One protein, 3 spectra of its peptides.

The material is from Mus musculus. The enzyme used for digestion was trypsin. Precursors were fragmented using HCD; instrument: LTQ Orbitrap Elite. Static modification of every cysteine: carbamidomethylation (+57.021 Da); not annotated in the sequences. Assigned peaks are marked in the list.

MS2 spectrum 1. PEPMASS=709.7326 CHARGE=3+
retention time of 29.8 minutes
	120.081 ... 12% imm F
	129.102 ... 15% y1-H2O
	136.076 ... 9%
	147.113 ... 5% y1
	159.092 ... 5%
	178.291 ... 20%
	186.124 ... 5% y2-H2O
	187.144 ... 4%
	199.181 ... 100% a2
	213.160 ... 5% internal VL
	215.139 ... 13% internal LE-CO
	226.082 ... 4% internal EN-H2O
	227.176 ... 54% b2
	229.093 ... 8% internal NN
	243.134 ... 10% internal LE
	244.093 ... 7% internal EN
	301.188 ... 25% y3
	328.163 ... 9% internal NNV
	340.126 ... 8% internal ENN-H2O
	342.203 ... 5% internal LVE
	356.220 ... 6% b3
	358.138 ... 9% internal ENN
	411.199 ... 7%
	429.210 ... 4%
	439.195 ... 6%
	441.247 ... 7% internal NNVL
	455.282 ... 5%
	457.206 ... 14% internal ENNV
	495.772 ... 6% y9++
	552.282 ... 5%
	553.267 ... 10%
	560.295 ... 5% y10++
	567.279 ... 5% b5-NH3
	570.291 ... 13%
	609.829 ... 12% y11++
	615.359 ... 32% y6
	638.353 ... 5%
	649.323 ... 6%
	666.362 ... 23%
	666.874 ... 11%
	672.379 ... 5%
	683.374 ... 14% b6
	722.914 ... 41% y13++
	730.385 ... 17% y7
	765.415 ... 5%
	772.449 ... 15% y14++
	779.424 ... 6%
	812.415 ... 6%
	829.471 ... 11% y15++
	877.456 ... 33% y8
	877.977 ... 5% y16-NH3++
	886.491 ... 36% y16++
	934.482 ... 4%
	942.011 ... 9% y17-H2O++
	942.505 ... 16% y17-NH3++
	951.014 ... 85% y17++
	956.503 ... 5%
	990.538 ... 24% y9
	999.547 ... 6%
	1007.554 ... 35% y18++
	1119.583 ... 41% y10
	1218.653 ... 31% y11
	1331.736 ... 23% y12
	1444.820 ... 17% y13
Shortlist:
1. ILENNVLLVELFDSRAPGK (confidence 0.99)

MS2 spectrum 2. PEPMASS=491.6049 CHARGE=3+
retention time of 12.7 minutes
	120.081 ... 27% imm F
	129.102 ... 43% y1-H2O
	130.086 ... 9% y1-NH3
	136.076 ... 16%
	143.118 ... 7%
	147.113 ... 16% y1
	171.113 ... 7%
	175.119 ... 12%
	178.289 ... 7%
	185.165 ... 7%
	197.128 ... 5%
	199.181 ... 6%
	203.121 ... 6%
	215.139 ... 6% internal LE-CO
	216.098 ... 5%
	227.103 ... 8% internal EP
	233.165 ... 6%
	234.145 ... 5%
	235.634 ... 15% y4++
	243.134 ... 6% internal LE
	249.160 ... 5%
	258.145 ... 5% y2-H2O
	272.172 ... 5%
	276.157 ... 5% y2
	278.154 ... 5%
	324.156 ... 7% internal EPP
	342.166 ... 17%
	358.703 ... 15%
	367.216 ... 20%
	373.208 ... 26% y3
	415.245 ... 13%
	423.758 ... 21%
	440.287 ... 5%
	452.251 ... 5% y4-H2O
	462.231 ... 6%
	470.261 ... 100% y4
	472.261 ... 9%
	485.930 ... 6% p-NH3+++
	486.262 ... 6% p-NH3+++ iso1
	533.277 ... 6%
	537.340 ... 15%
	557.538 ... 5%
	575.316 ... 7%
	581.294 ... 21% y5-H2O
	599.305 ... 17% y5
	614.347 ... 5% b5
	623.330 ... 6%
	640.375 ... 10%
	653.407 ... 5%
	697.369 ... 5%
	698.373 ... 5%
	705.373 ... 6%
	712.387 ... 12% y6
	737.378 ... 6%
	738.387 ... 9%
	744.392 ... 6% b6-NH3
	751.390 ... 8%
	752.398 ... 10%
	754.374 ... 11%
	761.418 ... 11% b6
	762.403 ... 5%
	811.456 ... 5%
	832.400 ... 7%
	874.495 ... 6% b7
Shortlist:
1. KIKDEFLEPPEK (confidence 0.99)

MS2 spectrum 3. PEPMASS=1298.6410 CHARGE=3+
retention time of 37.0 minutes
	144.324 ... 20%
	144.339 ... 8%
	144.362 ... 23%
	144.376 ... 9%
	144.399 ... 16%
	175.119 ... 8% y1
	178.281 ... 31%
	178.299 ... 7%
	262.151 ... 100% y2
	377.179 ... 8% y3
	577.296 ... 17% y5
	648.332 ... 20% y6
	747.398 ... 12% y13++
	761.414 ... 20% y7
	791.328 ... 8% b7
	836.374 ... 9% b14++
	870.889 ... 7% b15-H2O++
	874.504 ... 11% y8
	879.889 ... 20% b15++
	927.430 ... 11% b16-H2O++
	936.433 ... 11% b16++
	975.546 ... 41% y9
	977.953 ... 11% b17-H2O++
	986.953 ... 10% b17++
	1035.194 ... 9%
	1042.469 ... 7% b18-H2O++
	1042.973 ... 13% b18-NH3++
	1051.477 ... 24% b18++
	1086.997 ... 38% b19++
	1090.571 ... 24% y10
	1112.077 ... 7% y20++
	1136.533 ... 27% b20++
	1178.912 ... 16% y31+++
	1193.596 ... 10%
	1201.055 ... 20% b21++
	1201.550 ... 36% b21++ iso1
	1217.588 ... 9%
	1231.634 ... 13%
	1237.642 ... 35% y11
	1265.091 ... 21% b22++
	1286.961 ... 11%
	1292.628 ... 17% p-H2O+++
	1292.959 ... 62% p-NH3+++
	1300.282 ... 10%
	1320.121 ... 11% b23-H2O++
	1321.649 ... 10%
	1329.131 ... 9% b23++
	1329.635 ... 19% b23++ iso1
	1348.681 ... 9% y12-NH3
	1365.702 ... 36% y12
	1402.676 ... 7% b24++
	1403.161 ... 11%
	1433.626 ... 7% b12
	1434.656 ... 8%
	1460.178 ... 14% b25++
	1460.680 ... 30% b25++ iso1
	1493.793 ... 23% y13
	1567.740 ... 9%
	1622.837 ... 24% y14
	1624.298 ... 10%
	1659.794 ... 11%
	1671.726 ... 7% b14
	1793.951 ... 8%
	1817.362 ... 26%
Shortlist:
1. MLDSTQDQTRQETHSLTEAVEKQFDTLLASLDSR (confidence 0.90)

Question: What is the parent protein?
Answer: RING finger protein 17 (Rnf17, Q99MV7).